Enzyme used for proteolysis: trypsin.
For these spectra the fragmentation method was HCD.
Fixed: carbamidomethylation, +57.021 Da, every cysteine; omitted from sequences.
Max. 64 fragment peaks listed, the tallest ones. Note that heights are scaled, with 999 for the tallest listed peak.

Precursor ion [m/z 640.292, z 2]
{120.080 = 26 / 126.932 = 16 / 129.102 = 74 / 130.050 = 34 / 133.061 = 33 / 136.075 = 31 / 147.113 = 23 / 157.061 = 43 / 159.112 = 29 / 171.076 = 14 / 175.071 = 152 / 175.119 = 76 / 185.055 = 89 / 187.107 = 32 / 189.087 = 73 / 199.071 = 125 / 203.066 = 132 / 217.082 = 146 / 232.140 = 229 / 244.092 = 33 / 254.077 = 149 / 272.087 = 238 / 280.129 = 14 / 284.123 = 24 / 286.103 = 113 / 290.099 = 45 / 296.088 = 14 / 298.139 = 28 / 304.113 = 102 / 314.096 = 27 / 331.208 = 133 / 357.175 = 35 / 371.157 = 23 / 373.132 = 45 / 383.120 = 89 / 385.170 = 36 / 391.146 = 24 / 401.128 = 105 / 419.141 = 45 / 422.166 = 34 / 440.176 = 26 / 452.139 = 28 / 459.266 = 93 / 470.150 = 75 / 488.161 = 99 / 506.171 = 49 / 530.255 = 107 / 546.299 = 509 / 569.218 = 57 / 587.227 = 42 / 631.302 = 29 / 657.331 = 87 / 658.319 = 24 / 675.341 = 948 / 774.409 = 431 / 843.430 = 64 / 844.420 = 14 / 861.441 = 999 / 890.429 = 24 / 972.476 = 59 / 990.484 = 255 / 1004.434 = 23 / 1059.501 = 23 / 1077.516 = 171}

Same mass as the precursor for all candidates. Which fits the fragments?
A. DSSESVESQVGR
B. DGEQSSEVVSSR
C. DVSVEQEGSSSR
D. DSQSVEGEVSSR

Candidate A: DSSESVESQVGR. A count of matched b and y ions gives 14 for A, 1 for B, 2 for C and 3 for D.

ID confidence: 99%
Fragment annotation: 175.119 y1 | 232.140 y2 | 331.208 y3 | 459.266 y4 | 546.299 y5 | 675.341 y6 | 774.409 y7 | 861.441 y8 | 990.484 y9 | 1077.516 y10 | 203.066 b2 | 290.099 b3 | 419.141 b4 | 506.171 b5 | 657.331 y6-18 | 658.319 y6-17 | 843.430 y8-18 | 844.420 y8-17 | 972.476 y9-18 | 1059.501 y10-18 | 530.255 y10-18^2+ | 185.055 b2-18 | 272.087 b3-18 | 401.128 b4-18 | 488.161 b5-18 | 587.227 b6-18 | 175.071 a2 | 391.146 a4 | 159.112 int. SV-28 | 187.107 int. SV | 189.087 int. SE-28 | 199.071 int. SE-18 | 217.082 int. SE | 286.103 int. SSE-18 | 304.113 int. SSE